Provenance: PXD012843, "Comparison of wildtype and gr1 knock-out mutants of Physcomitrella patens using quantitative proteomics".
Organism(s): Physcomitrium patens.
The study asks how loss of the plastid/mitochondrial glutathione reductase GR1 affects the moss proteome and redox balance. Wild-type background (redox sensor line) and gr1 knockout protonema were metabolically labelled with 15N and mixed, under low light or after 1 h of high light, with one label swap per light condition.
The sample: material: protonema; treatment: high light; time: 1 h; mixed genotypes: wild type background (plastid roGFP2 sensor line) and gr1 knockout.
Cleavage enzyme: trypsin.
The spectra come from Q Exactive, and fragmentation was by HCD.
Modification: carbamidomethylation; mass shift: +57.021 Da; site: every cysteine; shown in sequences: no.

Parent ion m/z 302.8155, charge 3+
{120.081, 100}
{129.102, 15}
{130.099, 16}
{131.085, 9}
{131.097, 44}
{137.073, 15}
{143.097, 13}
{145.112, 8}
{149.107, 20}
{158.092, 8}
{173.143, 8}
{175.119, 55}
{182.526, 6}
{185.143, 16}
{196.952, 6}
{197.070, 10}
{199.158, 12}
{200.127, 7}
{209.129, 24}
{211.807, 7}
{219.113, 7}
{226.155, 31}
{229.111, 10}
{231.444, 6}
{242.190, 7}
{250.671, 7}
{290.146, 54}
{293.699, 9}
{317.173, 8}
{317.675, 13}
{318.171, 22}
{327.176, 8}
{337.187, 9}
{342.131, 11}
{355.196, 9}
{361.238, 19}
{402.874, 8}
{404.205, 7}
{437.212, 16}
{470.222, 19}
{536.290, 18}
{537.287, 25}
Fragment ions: y1+ (175.119) | y2+ (290.146) | y3+ (437.212) | y3++ (219.113) | b2+ (226.155) | b3+ (355.196) | b4+ (470.222) | y1-NH3+ (158.092) | b2-NH3+ (209.129) | b3-H2O+ (337.187) | int. PED (342.131) | immonium F (120.081)
Potential peptides:
* KPEDFDR 0.98
Modifications: none | Elemental formula: C39H59N11O14 | Explained intensity: 47% | Bonds covered: 5 of 6 | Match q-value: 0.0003 | Precursor neutral mass: 905.425 Da | Stretches of unproven order: K1-P2